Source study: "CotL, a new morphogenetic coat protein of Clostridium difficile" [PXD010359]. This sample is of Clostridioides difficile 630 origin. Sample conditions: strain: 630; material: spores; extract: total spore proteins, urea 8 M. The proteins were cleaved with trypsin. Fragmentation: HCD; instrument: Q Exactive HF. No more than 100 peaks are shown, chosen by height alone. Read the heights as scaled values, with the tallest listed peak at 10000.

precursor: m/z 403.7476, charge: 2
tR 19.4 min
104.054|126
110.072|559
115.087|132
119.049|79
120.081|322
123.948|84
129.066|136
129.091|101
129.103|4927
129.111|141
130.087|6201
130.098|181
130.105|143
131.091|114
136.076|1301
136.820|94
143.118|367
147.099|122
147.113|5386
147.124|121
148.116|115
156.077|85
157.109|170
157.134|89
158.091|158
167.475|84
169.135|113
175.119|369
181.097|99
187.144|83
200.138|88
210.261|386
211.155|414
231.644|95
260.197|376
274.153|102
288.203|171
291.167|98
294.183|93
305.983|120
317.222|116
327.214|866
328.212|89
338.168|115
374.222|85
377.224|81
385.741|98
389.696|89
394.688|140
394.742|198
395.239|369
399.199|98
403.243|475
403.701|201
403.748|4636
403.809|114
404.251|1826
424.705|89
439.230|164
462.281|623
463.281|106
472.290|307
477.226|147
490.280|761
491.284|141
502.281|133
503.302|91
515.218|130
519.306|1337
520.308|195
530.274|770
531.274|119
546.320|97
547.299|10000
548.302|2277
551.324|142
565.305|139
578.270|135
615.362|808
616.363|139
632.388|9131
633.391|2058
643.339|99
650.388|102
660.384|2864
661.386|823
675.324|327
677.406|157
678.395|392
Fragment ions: y(1) +K = 147.11, y(2) +I = 260.20, y(3) +G = 317.22, y(5) +AY = 551.32, y(6) +V = 650.39, b(3) +RVA = 327.21, b(4) +Y = 490.28, b(5) +G = 547.30, b(5)^2 = 274.15, b(6) +I = 660.38, y(1)-18 = 129.10, y(1)-17 = 130.09, b(5)-17 = 530.27, a(4) = 462.28, a(5) = 519.31, a(6) = 632.39, p-18^2 = 394.74, p-17^2 = 395.24, p^2 = 403.75, immonium Y = 136.08, y(1)-17 isotope = 131.09, y(1) isotope = 148.12, p^2 isotope = 404.25, a(4) isotope = 463.28, b(4) isotope = 491.28, a(5) isotope = 520.31, b(5)-17 isotope = 531.27, b(5) isotope = 548.30, a(6) isotope = 633.39, b(6) isotope = 661.39
Proposed peptide: RVAYGIK
Assignment confidence: firm, 99%
Alternatives: n/a
Monoisotopic mass: 805.4810 Da; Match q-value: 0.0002; Source protein: Ethanolamine acetaldehyde oxydoreductase (eutE, Q187M7); Position in protein: 445-451; Organism: Clostridioides difficile; Measured neutral mass: 805.481 Da; Order not fixed by the main ion series: none